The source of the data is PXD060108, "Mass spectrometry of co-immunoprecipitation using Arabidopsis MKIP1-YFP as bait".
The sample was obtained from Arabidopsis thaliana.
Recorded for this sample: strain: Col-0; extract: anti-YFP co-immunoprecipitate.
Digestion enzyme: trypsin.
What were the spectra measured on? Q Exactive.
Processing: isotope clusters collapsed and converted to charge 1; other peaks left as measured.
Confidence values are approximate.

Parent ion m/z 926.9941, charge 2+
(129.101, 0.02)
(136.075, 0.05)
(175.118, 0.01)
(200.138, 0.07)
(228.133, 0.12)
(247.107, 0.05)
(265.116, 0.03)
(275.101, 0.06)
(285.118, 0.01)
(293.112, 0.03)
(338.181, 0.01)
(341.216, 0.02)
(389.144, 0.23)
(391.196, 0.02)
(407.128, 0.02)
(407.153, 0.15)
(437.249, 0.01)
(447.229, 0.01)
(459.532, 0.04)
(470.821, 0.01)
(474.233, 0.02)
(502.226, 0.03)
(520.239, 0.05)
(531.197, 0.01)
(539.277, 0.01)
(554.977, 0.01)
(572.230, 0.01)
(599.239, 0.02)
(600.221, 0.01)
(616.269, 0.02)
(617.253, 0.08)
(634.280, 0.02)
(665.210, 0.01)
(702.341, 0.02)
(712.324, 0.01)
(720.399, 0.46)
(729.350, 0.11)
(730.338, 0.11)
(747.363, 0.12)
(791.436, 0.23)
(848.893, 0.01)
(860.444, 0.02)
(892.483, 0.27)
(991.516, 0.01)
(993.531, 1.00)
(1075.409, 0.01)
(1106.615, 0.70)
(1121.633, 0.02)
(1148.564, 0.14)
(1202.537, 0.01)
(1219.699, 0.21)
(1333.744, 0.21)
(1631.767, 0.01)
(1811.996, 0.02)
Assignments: y9 (993.531); y10 (1106.615); y6 (720.399); y8 (892.483); b3-H2O (389.144); y7 (791.436); y11 (1219.699); y12 (1333.744); b3 (407.153); b6 (747.363); internal NL (228.133); b6-NH3 (730.338); b6-H2O (729.350); b5-NH3 (617.253); internal NL-CO (200.138); b2-H2O (275.101); imm Y (136.075); b4 (520.239); b4-H2O (502.226); b2 (293.112); a2 (265.116); b5 (634.280); b5-H2O (616.269); internal LNL (341.216); internal YNL (391.196); b7 (860.444); y3 (437.249); y2 (338.181); y1 (175.118)
Leading candidate: EYNLNLITTAPSVVYR
Confidence: 99%
Close rivals: none in contention
Modified residues: none
Elemental formula: C84H133N21O26
Error: +0.3 ppm
Intensity explained: 89%
Species: Arabidopsis thaliana
Order not shown by the fragments: E1-Y2, P11-V13